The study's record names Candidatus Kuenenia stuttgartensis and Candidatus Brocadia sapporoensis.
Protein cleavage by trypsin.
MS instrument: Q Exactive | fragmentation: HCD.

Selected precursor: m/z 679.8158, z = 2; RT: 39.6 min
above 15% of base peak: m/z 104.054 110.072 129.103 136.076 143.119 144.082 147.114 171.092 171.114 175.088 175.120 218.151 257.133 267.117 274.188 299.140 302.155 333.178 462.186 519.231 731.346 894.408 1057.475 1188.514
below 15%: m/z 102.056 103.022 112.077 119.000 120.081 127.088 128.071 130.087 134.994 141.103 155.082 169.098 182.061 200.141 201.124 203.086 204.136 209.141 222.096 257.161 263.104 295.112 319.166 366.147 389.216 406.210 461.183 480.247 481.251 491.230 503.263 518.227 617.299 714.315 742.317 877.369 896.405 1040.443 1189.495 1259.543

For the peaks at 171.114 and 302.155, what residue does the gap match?
The peaks are 131.041 apart, matching methionine (M) with residue mass 131.040.

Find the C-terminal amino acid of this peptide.
Arginine, symbol R.

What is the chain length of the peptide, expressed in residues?
11 residues in total.

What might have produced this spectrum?
VAMYYNNNDVR [99%]

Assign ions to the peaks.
{"175.12": "y1", "274.19": "y2", "389.22": "y3", "503.26": "y4", "617.30": "y5", "731.35": "y6", "894.41": "y7", "1057.48": "y8", "1188.51": "y9", "1259.54": "y10", "171.11": "b2", "302.16": "b3", "257.16": "y2-17", "714.32": "y6-17", "1040.44": "y8-17", "143.12": "a2", "203.09": "AM internal", "267.12": "MY-28 internal", "295.11": "MY internal", "366.15": "AMY internal", "104.05": "M immonium", "136.08": "Y immonium"}

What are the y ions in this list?
y1, y2, y3, y4, y5, y6, y7, y8, y9 and y10.